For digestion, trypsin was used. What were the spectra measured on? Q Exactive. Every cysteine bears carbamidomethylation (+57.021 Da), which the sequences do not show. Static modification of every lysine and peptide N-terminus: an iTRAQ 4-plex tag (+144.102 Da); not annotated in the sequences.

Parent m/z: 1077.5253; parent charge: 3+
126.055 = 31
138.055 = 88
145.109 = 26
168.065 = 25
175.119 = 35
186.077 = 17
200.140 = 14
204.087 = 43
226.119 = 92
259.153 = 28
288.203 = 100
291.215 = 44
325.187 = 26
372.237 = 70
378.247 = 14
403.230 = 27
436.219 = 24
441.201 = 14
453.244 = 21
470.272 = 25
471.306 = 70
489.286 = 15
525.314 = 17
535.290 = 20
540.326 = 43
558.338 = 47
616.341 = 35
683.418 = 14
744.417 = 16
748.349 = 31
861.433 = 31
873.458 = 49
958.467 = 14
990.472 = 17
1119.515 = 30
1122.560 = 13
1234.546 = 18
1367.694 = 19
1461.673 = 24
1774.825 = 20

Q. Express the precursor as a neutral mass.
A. Multiplying (m/z − 1.00728) by 3 gives a neutral mass of 3229.554 Da.

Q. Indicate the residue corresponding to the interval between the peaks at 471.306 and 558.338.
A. The spacing comes out at 87.032. That corresponds to serine (S), residue mass 87.032.

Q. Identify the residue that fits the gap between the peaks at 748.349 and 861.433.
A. A residue mass of 113.084, that of leucine or isoleucine (L/I), matches the observed gap of 113.084.

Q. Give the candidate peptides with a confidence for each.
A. NLVSWESQTQPQVQVQDEEITEDDLR 99%

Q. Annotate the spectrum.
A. 288.20 (y(2)+); 226.12 (int. QP); 471.31 (b(3)+); 372.24 (b(2)+); 873.46 (b(6)+); 558.34 (b(4)+); 540.33 (b(4)-H2O+); 175.12 (y(1)+); 861.43 (y(7)+); 748.35 (y(6)+); 1119.52 (y(9)+); 259.15 (b(1)+); 403.23 (y(3)+); 145.11 (tag ion); 325.19 (int. PQV); 1461.67 (y(12)+); 453.24 (int. QPQV); 1234.55 (y(10)+); 990.47 (y(8)+); 744.42 (b(5)+)

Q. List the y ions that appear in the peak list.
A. y1, y2, y3, y6, y7, y8, y9, y10 and y12.

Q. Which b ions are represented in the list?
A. b1, b2, b3, b4, b5 and b6.

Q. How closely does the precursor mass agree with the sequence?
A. Error in ppm: +1.4 (calculated m/z 1077.5238).